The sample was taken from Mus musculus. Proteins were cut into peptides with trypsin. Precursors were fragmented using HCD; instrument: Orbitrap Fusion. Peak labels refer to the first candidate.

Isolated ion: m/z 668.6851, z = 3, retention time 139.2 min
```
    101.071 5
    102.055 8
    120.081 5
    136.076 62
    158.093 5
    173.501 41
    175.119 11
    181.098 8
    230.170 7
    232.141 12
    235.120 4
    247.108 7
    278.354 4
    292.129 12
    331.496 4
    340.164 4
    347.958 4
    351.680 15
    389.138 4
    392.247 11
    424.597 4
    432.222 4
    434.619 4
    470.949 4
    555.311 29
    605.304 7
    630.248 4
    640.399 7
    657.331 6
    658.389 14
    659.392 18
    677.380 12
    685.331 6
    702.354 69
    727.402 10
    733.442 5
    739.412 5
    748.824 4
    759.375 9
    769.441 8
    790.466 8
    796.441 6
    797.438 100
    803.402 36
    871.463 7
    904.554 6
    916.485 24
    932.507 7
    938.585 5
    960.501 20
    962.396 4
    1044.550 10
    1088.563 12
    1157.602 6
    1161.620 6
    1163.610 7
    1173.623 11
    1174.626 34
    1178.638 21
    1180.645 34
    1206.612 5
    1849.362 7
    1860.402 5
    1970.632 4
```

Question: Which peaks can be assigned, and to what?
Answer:
mz,ion
101.071,immonium Q
102.055,immonium E
136.076,immonium Y
158.093,y1-17
175.119,y1
292.129,internal YQ
351.680,y6^2
392.247,b1
555.311,b2
605.304,y5
640.399,a3
685.331,y6-17
702.354,y6
769.441,a4
797.438,b4
803.402,y7
916.485,y8
932.507,a5
960.501,b5
1044.550,y9
1088.563,b6

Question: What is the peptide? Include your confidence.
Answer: [TMTpro]-SYIEYQLTPTNTNR
Posterior probability: 99%
Could also be: none

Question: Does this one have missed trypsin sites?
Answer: Missed sites: 0.

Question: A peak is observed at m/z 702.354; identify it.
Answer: At m/z 702.354: y6, corresponding to the last 6 residues (PTNTNR), charge 1+.